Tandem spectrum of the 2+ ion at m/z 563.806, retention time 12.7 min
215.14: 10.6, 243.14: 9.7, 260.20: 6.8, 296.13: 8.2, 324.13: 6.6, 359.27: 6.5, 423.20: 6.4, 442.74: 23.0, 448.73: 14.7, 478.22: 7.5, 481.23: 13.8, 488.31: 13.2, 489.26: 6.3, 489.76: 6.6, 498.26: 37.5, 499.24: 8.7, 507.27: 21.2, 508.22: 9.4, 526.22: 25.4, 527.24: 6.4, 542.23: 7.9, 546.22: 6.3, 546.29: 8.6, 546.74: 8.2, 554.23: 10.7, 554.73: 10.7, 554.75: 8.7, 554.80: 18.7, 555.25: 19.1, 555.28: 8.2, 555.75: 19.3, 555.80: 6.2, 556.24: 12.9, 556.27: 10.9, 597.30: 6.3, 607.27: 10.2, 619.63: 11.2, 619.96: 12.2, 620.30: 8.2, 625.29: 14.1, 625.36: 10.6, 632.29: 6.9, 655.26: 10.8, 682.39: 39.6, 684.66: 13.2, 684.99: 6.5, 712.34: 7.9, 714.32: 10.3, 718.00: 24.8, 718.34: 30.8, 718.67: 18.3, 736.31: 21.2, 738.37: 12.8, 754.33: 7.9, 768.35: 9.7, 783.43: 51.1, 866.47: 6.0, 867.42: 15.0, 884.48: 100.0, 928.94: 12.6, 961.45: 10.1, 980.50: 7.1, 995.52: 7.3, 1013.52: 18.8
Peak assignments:
mz,ion
884.48,y8
783.43,y7
682.39,y6
498.26,y9-H2O++
442.74,y8++
507.27,y9++
1013.52,y9
554.80,precursor-H2O++
867.42,b8
488.31,y4
625.36,y5
215.14,a2
243.14,b2
768.35,b7
296.13,int(TGH)
995.52,y9-H2O
980.50,b9
260.20,y2
324.13,int(GHE)
359.27,y3
423.20,int(GHEV)
866.47,y8-H2O
Interpretation: LETTGHEVLK
Assignment confidence: very strong, 99%
Mods: none
Formula: C49H83N13O17
Calculated monoisotopic mass: 1125.6030 Da
Share of listed intensity explained: 47%
Bonds covered: 9 of 9
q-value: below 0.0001
Measured neutral mass: 1125.597 Da
Residues whose order the peaks leave open: none

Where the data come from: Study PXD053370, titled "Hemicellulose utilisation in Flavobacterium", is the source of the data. Species sampled: Flavobacterium sp. F52. Conditions of this sample: strain: DSM2064 (UW101); material: whole cells; medium: minimal A medium with glucose. Enzymatic digestion was performed using trypsin. Mass spectrometer used: Orbitrap Fusion.